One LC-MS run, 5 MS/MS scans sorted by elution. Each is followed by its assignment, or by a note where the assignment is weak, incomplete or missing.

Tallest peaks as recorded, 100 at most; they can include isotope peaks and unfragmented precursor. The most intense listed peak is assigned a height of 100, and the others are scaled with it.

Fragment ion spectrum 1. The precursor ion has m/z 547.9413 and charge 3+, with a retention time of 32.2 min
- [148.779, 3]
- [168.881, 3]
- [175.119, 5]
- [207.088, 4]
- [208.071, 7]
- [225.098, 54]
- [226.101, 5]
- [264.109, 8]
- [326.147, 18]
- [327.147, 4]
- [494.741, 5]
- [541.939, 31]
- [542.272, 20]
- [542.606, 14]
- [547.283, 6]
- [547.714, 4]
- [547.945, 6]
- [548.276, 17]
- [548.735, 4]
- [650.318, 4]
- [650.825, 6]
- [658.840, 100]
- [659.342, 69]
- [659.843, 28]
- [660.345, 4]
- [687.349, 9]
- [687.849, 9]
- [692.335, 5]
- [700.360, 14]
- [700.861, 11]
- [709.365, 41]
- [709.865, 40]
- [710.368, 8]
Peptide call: SHTPVSQGRPEQYR (good)
Matched intensity: 87%; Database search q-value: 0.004; Neutral mass: 1640.802 Da; Stretches of unproven order: S1-H2, P4-R9, P10-Y13
Interpreted peaks:
- y11^2, 658.840
- y11^2 M+1, 659.342
- b2, 225.098
- y12^2, 709.365
- y12^2 M+1, 709.865
- prec-18^3, 541.939
- y11^2 M+2, 659.843
- prec-18^3 M+1, 542.272
- b3, 326.147
- y12-18^2, 700.360
- prec-18^3 M+2, 542.606
- y12-18^2 M+1, 700.861
- y12^2 M+2, 710.368
- prec^3, 547.945
- y11-17^2 M+1, 650.825
- y5, 692.335
- b2 M+1, 226.101
- y1, 175.119
- y11^2 M+3, 660.345
- b2-18, 207.088
- y11-17^2, 650.318
- b3 M+1, 327.147

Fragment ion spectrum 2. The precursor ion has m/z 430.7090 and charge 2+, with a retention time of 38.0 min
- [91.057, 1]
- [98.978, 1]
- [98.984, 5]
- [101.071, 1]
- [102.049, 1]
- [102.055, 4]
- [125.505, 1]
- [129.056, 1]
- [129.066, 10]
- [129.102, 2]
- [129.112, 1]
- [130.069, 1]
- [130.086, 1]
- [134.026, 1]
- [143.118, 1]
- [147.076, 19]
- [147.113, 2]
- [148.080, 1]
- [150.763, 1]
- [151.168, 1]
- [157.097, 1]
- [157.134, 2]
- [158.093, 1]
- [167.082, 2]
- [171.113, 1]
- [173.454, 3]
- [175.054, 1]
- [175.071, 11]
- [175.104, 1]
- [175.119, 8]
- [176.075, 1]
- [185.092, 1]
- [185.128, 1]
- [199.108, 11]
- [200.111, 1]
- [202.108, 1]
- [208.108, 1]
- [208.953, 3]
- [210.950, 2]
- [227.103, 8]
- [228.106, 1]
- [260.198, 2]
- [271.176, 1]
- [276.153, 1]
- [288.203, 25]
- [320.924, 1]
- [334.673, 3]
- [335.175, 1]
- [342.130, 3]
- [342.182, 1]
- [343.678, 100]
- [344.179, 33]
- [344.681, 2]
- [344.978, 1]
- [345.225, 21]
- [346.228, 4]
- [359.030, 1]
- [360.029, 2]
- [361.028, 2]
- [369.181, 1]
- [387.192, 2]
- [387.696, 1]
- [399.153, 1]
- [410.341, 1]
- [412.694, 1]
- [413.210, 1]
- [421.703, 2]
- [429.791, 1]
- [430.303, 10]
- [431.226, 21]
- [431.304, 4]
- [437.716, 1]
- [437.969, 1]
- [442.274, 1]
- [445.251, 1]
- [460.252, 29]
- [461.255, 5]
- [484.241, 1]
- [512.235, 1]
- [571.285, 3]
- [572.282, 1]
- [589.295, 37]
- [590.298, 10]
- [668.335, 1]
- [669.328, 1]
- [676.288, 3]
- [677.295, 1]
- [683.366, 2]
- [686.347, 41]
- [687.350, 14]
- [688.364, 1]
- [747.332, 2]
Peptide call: SSPEDGIR (firm)
Matched intensity: 80%; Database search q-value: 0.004; Neutral mass: 859.403 Da; Stretches of unproven order: none
Interpreted peaks:
- y6^2, 343.678
- y6, 686.347
- y5, 589.295
- y6^2 M+1, 344.179
- y4, 460.252
- y2, 288.203
- y3, 345.225
- a2, 147.076
- y6 M+1, 687.350
- b2, 175.071
- internal-PE-28, 199.108
- y5 M+1, 590.298
- y1, 175.119
- internal-PE, 227.103
- y4 M+1, 461.255
- imm(E), 102.055
- y3 M+1, 346.228
- y5-18, 571.285
- internal-PED, 342.130
- y6-18^2, 334.673
- y7^2, 387.192
- prec-18^2, 421.703
- y6^2 M+2, 344.681
- internal-SP-18, 167.082
- y1-17, 158.093
- y6-17, 669.328
- y6-18^2 M+1, 335.175
- internal-GI-28, 143.118
- y7^2 M+1, 387.696
- internal-PEDG, 399.153
- internal-PE-28 M+1, 200.111
- y6-18, 668.335
- internal-PEDGI, 512.235
- a2 M+1, 148.080
- internal-PE M+1, 228.106
- b2 M+1, 176.075
- internal-SP-28, 157.097
- y2-17, 271.176
- internal-GI, 171.113
- y5-18 M+1, 572.282
- internal-SP, 185.092
- imm(R), 129.112

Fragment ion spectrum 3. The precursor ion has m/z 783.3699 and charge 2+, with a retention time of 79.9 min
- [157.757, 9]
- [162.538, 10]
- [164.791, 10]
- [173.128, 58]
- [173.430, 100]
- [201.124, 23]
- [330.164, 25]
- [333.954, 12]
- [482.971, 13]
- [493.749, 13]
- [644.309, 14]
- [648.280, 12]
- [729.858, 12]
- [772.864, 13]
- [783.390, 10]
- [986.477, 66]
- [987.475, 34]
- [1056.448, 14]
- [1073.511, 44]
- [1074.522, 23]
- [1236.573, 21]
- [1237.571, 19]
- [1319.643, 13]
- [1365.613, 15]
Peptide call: SIEYSPQLEDAS[Formyl]AK (speculative)
Neutral mass: 1564.725 Da
Interpreted peaks:
- y9, 986.477
- a2, 173.128
- y10, 1073.511
- y9 M+1, 987.475
- b3, 330.164
- b2, 201.124
- y10 M+1, 1074.522
- y11, 1236.573
- y11 M+1, 1237.571
- y12, 1365.613
- y9^2, 493.749
- y6, 648.280

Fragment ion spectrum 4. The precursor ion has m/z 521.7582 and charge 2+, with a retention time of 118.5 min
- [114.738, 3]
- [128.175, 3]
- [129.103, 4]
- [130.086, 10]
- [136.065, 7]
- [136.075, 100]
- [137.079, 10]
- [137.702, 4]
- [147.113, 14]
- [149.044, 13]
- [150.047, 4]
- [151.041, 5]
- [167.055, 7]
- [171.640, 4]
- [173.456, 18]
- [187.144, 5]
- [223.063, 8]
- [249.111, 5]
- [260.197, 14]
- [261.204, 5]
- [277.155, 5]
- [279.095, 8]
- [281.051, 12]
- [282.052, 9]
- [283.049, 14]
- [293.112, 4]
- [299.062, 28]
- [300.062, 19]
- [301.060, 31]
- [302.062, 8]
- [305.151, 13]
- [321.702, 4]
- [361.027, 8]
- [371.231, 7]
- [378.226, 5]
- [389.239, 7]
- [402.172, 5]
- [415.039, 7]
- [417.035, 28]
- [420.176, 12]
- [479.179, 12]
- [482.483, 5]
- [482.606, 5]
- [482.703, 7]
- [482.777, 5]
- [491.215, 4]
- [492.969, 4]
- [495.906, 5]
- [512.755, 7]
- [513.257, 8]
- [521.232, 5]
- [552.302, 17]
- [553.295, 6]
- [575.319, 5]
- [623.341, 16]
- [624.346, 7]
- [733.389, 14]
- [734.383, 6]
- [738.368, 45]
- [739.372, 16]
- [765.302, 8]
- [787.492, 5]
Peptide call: [Formyl]-LYDAYELK (fair)
Neutral mass: 1041.502 Da
Interpreted peaks:
- imm(Y), 136.075
- y6, 738.368
- y4, 552.302
- y5, 623.341
- y6 M+1, 739.372
- y2, 260.197
- y1, 147.113
- b2, 305.151
- b3, 420.176
- internal-DAYE, 479.179
- imm(Y) M+1, 137.079
- y1-17, 130.086
- b6-18, 765.302
- prec-18^2 M+1, 513.257
- prec-18^2, 512.755
- y5 M+1, 624.346
- y3, 389.239
- y3-18, 371.231
- a2, 277.155
- b4, 491.215
- y1-18, 129.103
- internal-YE, 293.112

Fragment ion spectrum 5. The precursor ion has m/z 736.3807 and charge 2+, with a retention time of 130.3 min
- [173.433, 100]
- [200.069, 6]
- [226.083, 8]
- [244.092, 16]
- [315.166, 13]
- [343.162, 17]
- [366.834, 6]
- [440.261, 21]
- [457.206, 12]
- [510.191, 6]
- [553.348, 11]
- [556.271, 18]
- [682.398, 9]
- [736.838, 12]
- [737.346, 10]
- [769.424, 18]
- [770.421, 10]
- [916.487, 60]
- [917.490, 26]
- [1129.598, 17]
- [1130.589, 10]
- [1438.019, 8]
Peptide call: [Formyl]-TNVNVFSELPAPR (good)
Matched intensity: 62%; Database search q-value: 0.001; Neutral mass: 1470.747 Da; Stretches of unproven order: T1-N2, P10-R13
Interpreted peaks:
- y8, 916.487
- y8 M+1, 917.490
- y4, 440.261
- b5, 556.271
- y7, 769.424
- y10, 1129.598
- b3, 343.162
- b2, 244.092
- a3, 315.166
- b4, 457.206
- y5, 553.348
- y7 M+1, 770.421
- y6, 682.398
- b2-18, 226.083

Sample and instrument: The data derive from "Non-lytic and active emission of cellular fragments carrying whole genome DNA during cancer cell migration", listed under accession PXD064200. Sample from Mus musculus. The study characterises large non-lytic cellular fragments, termed motile vesicles (MoVes), released by migrating cancer cells, and asks whether they carry genomic DNA and distinct proteins. Vesicle proteins isolated from the conditioned medium of mouse 4T1 breast cancer cells were profiled by LC-MS/MS. Only one run is deposited here, so no comparisons are supported. Protease: trypsin. MS instrument: Orbitrap Fusion.